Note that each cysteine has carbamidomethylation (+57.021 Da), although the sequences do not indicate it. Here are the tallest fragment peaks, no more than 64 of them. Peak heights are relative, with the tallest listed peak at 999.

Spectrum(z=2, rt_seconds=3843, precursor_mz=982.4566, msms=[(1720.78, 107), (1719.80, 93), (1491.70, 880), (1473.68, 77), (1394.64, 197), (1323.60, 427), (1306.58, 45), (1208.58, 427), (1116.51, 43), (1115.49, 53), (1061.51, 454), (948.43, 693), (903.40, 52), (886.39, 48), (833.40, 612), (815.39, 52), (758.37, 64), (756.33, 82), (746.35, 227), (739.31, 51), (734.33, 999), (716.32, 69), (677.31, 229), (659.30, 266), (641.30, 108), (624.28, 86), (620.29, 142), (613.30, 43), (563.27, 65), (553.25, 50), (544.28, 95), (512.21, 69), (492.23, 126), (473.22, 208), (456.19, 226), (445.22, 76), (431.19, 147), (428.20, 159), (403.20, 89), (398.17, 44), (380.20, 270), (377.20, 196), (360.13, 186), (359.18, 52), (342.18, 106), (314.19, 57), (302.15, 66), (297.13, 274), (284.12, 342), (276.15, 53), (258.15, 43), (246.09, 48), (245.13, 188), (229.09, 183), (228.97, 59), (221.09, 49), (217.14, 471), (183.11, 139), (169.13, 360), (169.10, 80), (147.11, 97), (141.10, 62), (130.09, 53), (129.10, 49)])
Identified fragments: 129.10 = y1-H2O, 130.09 = y1-NH3, 141.10 = internal-PA-CO, 147.11 = y1, 169.10 = internal-PA, 217.14 = a2, 229.09 = internal-GGN, 245.13 = b2, 246.09 = internal-MGG, 258.15 = y2-H2O, 276.15 = y2, 284.12 = internal-PAD, 302.15 = b3, 359.18 = b4, 360.13 = internal-MGGN, 377.20 = y3, 398.17 = internal-NPAD, 431.19 = internal-PADF, 445.22 = a5, 456.19 = b5-NH3, 473.22 = b5, 492.23 = y4, 544.28 = internal-PADFL, 553.25 = b6-NH3, 563.27 = y5, 620.29 = y6, 624.28 = b7-NH3, 659.30 = y7-H2O, 677.31 = y7, 716.32 = y8-H2O, 734.33 = y8, 739.31 = b8-NH3, 746.35 = y15++, 756.33 = b8, 815.39 = y9-H2O, 833.40 = y9, 903.40 = b9, 948.43 = y10, 1061.51 = y11, 1208.58 = y12, 1306.58 = y13-NH3, 1323.60 = y13, 1394.64 = y14, 1473.68 = y15-H2O, 1491.70 = y15
Best candidate: LMGGNPADFLDVGGGADTEK
Match confidence: near certain, 99%
Next best: -
Modified residues: none | Molecular formula: C83H130N22O31S | Precursor error: -0.3 ppm | Backbone bonds with an ion: 18 of 19 | Neutral mass: 1962.899 Da

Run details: The sample: organism: Metallosphaera javensis; material: whole cells; treatment: none (host monoculture). The enzyme used for digestion was trypsin. Instrument used: Orbitrap Exploris 480. Fragmentation used: HCD.